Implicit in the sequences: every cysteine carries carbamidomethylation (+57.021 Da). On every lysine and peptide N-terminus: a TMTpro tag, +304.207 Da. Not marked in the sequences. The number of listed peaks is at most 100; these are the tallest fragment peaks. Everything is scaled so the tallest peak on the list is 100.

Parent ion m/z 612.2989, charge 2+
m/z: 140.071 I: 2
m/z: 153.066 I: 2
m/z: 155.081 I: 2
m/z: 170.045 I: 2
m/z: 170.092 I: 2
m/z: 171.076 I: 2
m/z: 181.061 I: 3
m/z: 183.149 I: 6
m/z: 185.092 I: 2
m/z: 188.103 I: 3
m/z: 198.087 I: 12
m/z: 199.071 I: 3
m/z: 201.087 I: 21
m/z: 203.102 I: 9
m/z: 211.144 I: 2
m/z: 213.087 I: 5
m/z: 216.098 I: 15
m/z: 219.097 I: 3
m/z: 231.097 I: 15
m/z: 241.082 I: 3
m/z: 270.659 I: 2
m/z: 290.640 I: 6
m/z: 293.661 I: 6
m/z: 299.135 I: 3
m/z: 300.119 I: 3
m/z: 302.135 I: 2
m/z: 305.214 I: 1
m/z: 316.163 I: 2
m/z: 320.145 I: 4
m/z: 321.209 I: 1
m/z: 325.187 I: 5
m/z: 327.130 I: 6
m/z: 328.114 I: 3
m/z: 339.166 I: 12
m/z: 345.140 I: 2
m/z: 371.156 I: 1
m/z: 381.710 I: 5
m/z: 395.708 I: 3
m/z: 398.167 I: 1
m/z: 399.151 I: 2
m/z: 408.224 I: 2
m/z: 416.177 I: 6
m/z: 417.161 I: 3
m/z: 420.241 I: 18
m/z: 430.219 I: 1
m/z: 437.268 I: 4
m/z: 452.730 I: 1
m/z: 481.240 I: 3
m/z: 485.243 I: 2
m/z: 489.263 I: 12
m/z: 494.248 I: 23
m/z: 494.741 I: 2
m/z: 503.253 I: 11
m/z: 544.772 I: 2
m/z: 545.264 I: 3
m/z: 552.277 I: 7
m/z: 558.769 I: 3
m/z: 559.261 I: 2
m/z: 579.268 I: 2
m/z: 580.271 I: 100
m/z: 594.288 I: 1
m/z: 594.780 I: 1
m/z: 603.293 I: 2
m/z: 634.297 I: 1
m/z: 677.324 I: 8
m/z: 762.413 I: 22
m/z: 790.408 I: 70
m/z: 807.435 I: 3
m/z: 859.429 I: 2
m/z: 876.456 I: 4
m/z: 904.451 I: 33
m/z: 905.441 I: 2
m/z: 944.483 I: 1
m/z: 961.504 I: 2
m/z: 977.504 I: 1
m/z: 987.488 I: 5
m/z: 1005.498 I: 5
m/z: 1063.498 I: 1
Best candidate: DCPLNTEA, probability 99%
Modified residues: only the fixed ones; Chemical formula: C44[13C]7H83N11[15N]2O19S; Theoretical neutral mass: 1222.5824 Da; Mass error: +0.7 ppm; Matched intensity: 71%; Bond coverage: 6 of 7; Organism: Mus musculus; Peptide ends: one end was not made by the enzyme
What each peak is:
internal-PL-CO	183.15
internal-NT-CO	188.10
internal-NT-H2O	198.09
y2-H2O	201.09
internal-TE-CO	203.10
internal-PL	211.14
internal-TE-H2O	213.09
internal-NT	216.10
y2	219.10
internal-TE	231.10
y3-H2O	302.14
intact tag	305.21
y3	320.15
internal-PLN	325.19
internal-NTE-H2O	327.13
internal-NTE	345.14
y4-H2O	416.18
y4-NH3	417.16
b1	420.24
a2	552.28
b2	580.27
precursor-H2O++	603.29
b3	677.32
a4	762.41
b4	790.41
a5	876.46
b5	904.45
a6	977.50
b6-H2O	987.49
b6	1005.50

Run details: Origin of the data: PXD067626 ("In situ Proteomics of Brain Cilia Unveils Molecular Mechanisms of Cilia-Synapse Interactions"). The origin of the sample is Mus musculus. Sample details: extract: streptavidin-enriched biotinylated proteins; fraction: fraction 1. Peptides were generated by digestion with trypsin. The spectra were recorded with HCD fragmentation.